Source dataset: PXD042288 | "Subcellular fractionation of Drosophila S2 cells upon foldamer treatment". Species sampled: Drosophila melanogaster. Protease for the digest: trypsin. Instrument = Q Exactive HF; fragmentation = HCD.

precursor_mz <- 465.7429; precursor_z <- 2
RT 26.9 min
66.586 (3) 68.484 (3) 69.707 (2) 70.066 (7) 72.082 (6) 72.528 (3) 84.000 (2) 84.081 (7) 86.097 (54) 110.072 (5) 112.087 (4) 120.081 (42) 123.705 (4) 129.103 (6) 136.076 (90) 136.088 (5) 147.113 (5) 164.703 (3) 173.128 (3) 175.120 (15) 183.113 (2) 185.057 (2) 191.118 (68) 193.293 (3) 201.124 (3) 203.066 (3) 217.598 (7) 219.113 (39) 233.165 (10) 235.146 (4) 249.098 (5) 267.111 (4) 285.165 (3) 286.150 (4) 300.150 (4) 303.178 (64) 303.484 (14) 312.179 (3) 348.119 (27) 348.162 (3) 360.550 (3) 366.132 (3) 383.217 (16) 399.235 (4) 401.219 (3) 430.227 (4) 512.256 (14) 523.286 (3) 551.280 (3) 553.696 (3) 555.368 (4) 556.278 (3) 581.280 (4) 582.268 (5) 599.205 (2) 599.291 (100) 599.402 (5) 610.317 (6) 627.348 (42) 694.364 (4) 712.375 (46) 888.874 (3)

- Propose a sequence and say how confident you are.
  AFISEAHR 99%

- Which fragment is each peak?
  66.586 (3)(?) 68.484 (3)(?) 69.707 (2)(?) 70.066 (7)(?) 72.082 (6)(?) 72.528 (3)(?) 84.000 (2)(?) 84.081 (7)(?) 86.097 (54)(imm(L/I)) 110.072 (5)(imm(H)) 112.087 (4)(imm(R-NH3)) 120.081 (42)(imm(F)) 123.705 (4)(?) 129.103 (6)(?) 136.076 (90)(?) 136.088 (5)(?) 147.113 (5)(?) 164.703 (3)(?) 173.128 (3)(internal IS-CO) 175.120 (15)(y1+) 183.113 (2)(internal IS-H2O) 185.057 (2)(?) 191.118 (68)(a2+) 193.293 (3)(?) 201.124 (3)(internal IS) 203.066 (3)(?) 217.598 (7)(?) 219.113 (39)(b2+) 233.165 (10)(?) 235.146 (4)(?) 249.098 (5)(?) 267.111 (4)(?) 285.165 (3)(?) 286.150 (4)(?) 300.150 (4)(y5++) 303.178 (64)(?) 303.484 (14)(?) 312.179 (3)(y2+) 348.119 (27)(?) 348.162 (3)(?) 360.550 (3)(?) 366.132 (3)(?) 383.217 (16)(y3+) 399.235 (4)(?) 401.219 (3)(b4-H2O+) 430.227 (4)(y7++) 512.256 (14)(y4+) 523.286 (3)(?) 551.280 (3)(?) 553.696 (3)(?) 555.368 (4)(?) 556.278 (3)(?) 581.280 (4)(y5-H2O+) 582.268 (5)(y5-NH3+) 599.205 (2)(?) 599.291 (100)(y5+) 599.402 (5)(?) 610.317 (6)(?) 627.348 (42)(?) 694.364 (4)(y6-H2O+) 712.375 (46)(y6+) 888.874 (3)(?)

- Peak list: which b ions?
  b2.

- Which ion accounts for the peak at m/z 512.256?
  That peak, m/z 512.256, is y4+: the last 4 residues (EAHR), charge 1+.

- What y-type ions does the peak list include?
  y1, y2, y3, y4, y5, y6 and y7.

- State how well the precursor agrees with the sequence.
  The mass error is -0.7 ppm, as the calculated m/z is 465.7432.